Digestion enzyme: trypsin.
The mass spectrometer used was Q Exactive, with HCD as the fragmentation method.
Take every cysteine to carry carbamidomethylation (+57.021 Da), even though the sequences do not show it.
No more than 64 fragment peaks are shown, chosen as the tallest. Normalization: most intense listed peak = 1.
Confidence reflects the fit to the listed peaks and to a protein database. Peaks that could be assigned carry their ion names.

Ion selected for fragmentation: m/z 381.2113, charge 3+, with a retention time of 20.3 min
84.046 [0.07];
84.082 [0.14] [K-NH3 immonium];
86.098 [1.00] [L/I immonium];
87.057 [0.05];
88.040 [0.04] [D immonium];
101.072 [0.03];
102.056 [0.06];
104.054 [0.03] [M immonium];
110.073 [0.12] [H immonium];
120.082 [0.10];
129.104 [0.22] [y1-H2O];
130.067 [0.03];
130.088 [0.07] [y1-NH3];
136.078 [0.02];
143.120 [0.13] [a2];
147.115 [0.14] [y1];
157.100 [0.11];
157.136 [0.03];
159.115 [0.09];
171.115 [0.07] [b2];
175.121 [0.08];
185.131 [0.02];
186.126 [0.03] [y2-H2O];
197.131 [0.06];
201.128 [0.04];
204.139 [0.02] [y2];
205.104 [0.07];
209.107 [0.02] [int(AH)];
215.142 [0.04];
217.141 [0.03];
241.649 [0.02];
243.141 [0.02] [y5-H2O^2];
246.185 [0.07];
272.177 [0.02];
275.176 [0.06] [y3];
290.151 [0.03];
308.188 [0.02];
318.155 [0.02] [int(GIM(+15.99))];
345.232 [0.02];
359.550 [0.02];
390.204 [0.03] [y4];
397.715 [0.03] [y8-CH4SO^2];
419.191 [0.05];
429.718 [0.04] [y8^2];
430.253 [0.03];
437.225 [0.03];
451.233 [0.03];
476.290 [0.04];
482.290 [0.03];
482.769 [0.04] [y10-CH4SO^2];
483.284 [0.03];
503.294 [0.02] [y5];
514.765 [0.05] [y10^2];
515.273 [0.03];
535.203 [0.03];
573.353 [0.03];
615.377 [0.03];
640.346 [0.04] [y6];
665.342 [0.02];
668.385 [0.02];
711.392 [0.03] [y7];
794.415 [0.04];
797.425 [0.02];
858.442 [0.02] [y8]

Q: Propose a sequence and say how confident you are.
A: IGIM(+15.99)AHIDAGK (prob. 99%)